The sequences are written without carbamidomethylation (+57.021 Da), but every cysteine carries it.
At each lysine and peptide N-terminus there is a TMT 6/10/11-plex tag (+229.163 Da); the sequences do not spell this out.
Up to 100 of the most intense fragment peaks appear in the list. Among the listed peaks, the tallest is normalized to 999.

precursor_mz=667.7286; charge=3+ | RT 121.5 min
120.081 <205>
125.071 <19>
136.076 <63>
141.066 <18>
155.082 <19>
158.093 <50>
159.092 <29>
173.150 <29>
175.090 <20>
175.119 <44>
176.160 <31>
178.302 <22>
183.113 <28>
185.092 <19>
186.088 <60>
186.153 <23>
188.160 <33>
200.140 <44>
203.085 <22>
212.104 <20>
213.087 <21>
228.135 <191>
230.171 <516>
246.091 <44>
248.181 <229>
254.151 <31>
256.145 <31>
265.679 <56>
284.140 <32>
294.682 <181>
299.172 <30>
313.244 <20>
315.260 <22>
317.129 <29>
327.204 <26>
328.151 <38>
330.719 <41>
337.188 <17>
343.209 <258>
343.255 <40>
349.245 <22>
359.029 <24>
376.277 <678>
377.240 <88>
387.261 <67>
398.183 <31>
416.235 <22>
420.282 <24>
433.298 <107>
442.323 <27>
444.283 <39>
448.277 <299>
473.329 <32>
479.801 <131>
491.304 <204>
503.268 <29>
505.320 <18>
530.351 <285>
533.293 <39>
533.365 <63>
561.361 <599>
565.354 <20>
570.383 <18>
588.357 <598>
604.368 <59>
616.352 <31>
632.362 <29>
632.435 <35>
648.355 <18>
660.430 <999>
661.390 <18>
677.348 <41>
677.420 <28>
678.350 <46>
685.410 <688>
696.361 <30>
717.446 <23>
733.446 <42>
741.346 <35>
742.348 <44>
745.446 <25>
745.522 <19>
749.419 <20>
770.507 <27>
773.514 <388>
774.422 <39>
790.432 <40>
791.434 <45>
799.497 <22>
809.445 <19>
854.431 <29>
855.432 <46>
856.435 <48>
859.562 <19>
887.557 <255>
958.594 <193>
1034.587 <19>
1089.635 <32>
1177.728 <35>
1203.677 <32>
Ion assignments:
y(1) 376.28
y(2) 491.30
y(3) 588.36
y(3)++ 294.68
y(4) 685.41
y(4)++ 343.21
b(1) 377.24
b(2) 448.28
b(3) 561.36
b(4) 660.43
b(5) 773.51
b(6) 887.56
b(7) 958.59
b(8) 1089.64
b(9) 1203.68
a(1) 349.25
a(2) 420.28
a(3) 533.37
a(4) 632.44
a(5) 745.52
a(6) 859.56
NA-CO internal 158.09
AM-CO internal 175.09
PD-CO internal 185.09
NA internal 186.09
LN-CO internal 200.14
AM internal 203.09
PD internal 213.09
LN internal 228.14
MN internal 246.09
LNA internal 299.17
NAM internal 317.13
VLN internal 327.20
F immonium 120.08
cleaved tag 230.17
Putative peptide: FAIVLNAMNLPPDK, almost certain
Modifications: only the fixed ones
Monoisotopic mass: 2000.1534 Da
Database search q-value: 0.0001
From protein: Formin-like protein 2 (Fmnl2, A2APV2)
Residues: 35-48
Neutral mass: 2000.164 Da
Order not fixed by the main ion series: none

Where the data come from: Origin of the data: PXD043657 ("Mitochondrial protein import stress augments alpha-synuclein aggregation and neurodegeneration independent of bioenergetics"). The sample originates from Mus musculus. Experimental condition: material: spinal cord, Triton X-100 insoluble fraction; extract: 0.5% Triton X-100 insoluble fraction. Protein cleavage by trypsin. For these measurements the instrument was Orbitrap Fusion Lumos.